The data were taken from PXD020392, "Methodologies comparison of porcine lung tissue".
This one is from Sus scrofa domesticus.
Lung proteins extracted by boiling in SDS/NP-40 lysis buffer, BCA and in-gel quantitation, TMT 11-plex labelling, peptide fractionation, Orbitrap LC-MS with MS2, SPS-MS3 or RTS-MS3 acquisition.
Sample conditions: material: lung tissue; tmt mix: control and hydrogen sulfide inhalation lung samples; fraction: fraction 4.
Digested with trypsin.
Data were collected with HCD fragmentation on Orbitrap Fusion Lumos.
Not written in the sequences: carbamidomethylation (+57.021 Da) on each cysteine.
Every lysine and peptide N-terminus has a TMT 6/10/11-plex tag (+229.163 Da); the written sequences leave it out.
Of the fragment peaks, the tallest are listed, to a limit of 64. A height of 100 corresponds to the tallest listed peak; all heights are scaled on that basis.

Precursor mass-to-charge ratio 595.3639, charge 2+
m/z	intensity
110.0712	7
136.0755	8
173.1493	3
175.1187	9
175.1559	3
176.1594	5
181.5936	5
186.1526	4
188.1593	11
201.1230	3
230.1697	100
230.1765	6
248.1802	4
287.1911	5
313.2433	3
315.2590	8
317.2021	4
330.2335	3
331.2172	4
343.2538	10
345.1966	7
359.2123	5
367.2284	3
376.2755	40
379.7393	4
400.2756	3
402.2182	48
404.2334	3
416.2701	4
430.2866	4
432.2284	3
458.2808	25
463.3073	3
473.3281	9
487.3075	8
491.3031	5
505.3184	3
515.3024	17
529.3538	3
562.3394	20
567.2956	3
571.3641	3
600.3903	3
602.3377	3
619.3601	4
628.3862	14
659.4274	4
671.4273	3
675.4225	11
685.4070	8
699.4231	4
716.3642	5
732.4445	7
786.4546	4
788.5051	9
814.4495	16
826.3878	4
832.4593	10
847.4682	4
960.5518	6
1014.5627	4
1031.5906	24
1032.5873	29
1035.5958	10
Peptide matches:
1. GDILGEK, probability 75%
2. GDLLGEK, probability 20%
Mass alone cannot separate the I and L versions.
Neutral mass: 1188.713 Da
Ions assigned (first sequence): [(376.28, "y1"), (505.32, "y2"), (562.34, "y3"), (675.42, "y4"), (788.51, "y5"), (287.19, "b1"), (402.22, "b2"), (515.30, "b3"), (628.39, "b4"), (685.41, "b5"), (814.45, "b6"), (487.31, "a3"), (600.39, "a4"), (786.45, "a6"), (230.17, "tag ion")]